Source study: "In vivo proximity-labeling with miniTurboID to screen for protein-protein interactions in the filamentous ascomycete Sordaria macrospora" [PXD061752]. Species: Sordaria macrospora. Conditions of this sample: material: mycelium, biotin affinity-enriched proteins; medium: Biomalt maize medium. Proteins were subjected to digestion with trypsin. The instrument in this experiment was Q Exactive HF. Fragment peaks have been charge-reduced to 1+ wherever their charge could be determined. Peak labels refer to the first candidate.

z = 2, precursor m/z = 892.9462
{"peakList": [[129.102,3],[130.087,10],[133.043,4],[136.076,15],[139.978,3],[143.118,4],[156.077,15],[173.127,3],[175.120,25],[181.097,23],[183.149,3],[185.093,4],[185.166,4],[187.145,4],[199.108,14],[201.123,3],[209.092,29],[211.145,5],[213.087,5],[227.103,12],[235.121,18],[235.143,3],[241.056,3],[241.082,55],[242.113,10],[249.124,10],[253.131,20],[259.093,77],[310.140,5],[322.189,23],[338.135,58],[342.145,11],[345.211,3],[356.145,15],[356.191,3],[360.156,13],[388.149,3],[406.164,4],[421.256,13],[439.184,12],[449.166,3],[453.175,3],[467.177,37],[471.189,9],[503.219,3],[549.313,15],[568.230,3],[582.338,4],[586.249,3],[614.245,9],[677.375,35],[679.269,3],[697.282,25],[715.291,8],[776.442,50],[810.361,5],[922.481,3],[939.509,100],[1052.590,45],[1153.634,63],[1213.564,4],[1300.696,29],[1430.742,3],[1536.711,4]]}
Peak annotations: imm Y = 136.076; y1 = 175.120; a2 = 199.108; b2-H2O = 209.092; b2 = 227.103; internal EE-H2O = 241.082; internal FT = 249.124; internal EE = 259.093; y2 = 322.189; b3-H2O = 338.135; b3 = 356.145; internal VQQ = 356.191; internal EEF-H2O = 388.149; internal EEF = 406.164; y3 = 421.256; b4-H2O = 467.177; y4 = 549.313; b5-H2O = 614.245; y5 = 677.375; b6-H2O = 715.291; y6 = 776.442; y7-NH3 = 922.481; y7 = 939.509; y8 = 1052.590; y9 = 1153.634; y10 = 1300.696
Likeliest peptide: EPEEFTLYVQQVFR (confidence 0.99)
PTMs: none; Monoisotopic mass: 1783.8781 Da; Bond coverage: 12 of 13; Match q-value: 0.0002; Species: Sordaria macrospora; Neutral mass: 1783.878 Da; Order taken from the database: E1-P2